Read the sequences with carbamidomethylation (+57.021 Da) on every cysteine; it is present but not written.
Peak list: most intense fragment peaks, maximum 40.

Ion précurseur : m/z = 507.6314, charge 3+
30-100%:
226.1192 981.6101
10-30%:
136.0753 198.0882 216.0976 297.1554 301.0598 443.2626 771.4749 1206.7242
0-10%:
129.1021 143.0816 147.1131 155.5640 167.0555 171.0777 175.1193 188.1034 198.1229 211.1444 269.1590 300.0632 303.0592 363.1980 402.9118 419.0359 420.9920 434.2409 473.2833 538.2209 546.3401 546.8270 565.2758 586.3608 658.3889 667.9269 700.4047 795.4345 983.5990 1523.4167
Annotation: {"y1 +K": 147.1131, "y5": 443.2626, "y7 +SK": 658.3889, "y8 +L": 771.4749, "y10 +PI": 981.6101, "y12 +PQ": 1206.7242, "y12³⁺": 402.9118, "b2 +NT": 216.0976, "y1-H2O": 129.1021, "y11-NH3²⁺": 546.8270, "b2-H2O": 198.0882, "b3-H2O": 297.1554, "a2": 188.1034, "int AA": 143.0816, "int PQ-CO": 198.1229, "int PI": 211.1444, "int PQ": 226.1192}
Possible peptides: {"NTVPQPILSKPGAAK": "almost certain"}
Chemical formula: C68H117N19O20 | Calculated mass: 1519.8722 Da | Explained intensity: 69% | Protein match: E3 ubiquitin-protein ligase (LOC113497797, A0A7E5VYB1) | Neutral mass: 1519.872 Da

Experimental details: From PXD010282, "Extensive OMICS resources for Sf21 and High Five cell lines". Species listed for the study: Spodoptera frugiperda and Trichoplusia ni. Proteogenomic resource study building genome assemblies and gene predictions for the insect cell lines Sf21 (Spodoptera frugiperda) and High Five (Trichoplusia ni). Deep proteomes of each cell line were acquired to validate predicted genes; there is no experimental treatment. Recorded for this sample: strain: High Five; material: cells; extract: tryptic peptides, high pH reversed-phase prefractionated; method: MaxQuant Andromeda peak list, HCD FTMS. The enzyme used for digestion was trypsin. Multiply charged fragments may be listed at their singly charged m/z, since the data were charge-deconvoluted.